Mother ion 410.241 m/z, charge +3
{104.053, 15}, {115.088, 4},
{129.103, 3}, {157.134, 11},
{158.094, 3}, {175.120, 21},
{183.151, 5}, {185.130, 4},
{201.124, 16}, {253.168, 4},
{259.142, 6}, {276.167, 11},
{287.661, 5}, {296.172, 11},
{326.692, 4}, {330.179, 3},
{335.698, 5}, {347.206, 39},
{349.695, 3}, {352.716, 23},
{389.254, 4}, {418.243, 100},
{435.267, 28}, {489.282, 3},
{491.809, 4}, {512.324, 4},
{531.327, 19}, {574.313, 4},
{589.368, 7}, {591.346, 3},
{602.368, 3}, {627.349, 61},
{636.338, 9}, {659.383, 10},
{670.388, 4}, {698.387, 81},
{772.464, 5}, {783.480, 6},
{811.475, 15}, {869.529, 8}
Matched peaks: 175.120 y1 +R; 276.167 y2 +T; 347.206 y3 +A; 418.243 y4 +A; 531.327 y5 +L; 602.368 y6 +A; 512.324 b4; 627.349 b5 +D; 698.387 b6 +A; 349.695 b6(2+); 811.475 b7 +L; 158.094 y1-NH3; 259.142 y2-NH3; 330.179 y3-NH3; 253.168 b2-NH3; 670.388 a6; 783.480 a7; 157.134 AL-CO internal; 185.130 AL internal
Call: LRIEDALAATR (prob. 0.99)
Mods: none
Elemental formula: C52H93N17O17
Calculated mass: 1227.6935 Da
Matched intensity: 69%
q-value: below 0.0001
Taxon: Acididesulfobacillus acetoxydans
Neutral mass: 1227.701 Da

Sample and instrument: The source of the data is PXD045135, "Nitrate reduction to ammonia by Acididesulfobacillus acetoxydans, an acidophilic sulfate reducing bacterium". The sample was obtained from Acididesulfobacillus acetoxydans. Cleavage enzyme: trypsin. Mass spectrometer Orbitrap Exploris 480, fragmentation HCD.